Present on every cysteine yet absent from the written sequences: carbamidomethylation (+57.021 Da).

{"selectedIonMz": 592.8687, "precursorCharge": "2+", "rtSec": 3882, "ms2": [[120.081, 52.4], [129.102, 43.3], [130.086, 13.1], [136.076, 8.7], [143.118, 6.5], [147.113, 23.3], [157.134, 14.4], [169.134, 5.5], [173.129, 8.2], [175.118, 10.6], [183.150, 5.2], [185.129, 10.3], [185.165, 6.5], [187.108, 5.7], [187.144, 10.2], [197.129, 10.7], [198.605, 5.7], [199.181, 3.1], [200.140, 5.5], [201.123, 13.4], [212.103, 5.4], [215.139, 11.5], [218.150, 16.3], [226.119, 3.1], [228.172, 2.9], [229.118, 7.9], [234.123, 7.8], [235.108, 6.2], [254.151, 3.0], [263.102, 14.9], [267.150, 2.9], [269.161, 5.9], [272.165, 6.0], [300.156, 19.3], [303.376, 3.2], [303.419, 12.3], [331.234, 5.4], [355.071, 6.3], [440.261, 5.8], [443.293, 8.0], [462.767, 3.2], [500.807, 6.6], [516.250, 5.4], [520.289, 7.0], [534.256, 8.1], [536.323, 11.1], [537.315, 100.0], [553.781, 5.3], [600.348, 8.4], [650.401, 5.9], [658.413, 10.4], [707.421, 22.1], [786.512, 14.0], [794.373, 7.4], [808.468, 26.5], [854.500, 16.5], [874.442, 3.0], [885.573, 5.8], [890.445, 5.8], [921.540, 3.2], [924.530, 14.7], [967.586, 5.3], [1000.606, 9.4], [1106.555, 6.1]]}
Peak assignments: {"y1-H2O": 129.102, "y1-NH3": 130.086, "y1": 147.113, "a2": 157.134, "b2": 185.129, "y2-H2O": 200.140, "y2-NH3": 201.123, "y2": 218.150, "a3": 272.165, "b3": 300.156, "y3": 331.234, "y8++": 443.293, "y9++": 500.807, "y10++": 536.323, "y6": 658.413, "y7": 786.512, "b8": 854.500, "y8": 885.573, "b9": 967.586, "y9": 1000.606}
Best match: LADVKDIVIAK
ID confidence: 99%
Close rivals: none in contention
Intensity explained: 35%; Neutral mass: 1183.723 Da; Residues whose order the peaks leave open: D6-V8
Another precursor seems to contribute: FDLTGIPPAPR/2 at m/z 592.33, with y1 175.118, b2 263.102, y4 440.261, b5 534.256, y5 537.315, y6 650.401, y7 707.421, y8 808.468

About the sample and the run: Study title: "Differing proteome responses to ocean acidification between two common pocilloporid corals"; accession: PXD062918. The sample was prepared from Stylophora pistillata. enzyme=trypsin. Fragmentation used: HCD.